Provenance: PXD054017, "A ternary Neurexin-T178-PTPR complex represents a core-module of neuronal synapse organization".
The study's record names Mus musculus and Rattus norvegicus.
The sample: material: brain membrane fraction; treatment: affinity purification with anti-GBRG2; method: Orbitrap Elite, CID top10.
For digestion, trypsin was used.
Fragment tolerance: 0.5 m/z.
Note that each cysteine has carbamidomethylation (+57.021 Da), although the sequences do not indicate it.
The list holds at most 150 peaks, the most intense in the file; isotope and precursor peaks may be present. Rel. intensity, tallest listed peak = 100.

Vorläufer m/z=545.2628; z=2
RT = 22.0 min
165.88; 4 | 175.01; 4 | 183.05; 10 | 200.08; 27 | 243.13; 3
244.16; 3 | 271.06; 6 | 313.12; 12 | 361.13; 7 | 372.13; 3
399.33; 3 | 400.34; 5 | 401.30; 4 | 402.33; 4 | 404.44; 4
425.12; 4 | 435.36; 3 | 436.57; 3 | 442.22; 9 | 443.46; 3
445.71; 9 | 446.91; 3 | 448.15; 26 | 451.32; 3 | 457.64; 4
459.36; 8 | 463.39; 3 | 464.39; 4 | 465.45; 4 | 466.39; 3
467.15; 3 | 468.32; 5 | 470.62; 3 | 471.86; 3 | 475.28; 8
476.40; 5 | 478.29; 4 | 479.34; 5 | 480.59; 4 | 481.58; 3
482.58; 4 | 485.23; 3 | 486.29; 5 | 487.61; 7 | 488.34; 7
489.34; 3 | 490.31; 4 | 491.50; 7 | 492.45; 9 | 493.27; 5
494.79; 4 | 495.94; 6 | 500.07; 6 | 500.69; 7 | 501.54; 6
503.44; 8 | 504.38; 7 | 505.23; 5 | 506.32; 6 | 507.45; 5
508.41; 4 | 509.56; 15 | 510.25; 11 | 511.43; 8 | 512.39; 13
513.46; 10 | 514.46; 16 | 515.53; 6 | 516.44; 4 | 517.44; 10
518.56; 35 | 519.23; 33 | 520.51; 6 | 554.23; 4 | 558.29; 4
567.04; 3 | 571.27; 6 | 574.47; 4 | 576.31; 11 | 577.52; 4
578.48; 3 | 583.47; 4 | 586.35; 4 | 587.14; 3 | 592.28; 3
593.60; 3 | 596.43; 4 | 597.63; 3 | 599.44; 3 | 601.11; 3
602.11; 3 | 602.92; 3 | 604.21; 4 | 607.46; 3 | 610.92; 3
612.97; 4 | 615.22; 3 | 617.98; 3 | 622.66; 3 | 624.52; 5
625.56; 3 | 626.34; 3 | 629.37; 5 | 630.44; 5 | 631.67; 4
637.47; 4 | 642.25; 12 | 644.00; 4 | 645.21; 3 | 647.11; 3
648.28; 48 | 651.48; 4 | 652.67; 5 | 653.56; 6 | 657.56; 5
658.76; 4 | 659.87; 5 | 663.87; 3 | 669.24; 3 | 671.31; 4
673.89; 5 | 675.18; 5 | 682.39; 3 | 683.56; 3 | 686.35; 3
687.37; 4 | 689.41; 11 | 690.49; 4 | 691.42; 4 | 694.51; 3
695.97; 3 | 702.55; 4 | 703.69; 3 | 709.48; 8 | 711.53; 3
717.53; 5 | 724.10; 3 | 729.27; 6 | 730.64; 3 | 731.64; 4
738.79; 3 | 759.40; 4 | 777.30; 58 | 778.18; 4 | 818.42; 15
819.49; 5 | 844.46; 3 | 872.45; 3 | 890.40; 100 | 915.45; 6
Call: AQLEEASS(+27.99)AR
P(correct): 85%
Next best: other (confidence 15%)
Molecular formula: C43H72N14O19 | Mass error: +1.1 ppm | Matched intensity: 37% | Neutral mass: 1088.511 Da | Order taken from the database: A1-Q2, S8-A9
Identified fragments: 175.01: y1 | 183.05: b2-NH3 | 200.08: b2 | 313.12: b3 | 361.13: y3 | 442.22: b4 | 445.71: y8++ | 448.15: y4 | 519.23: y5 | 554.23: b5-NH3 | 571.27: b5 | 642.25: b6 | 648.28: y6 | 729.27: b7 | 777.30: y7 | 778.18: y7 M+1 | 890.40: y8 | 915.45: b9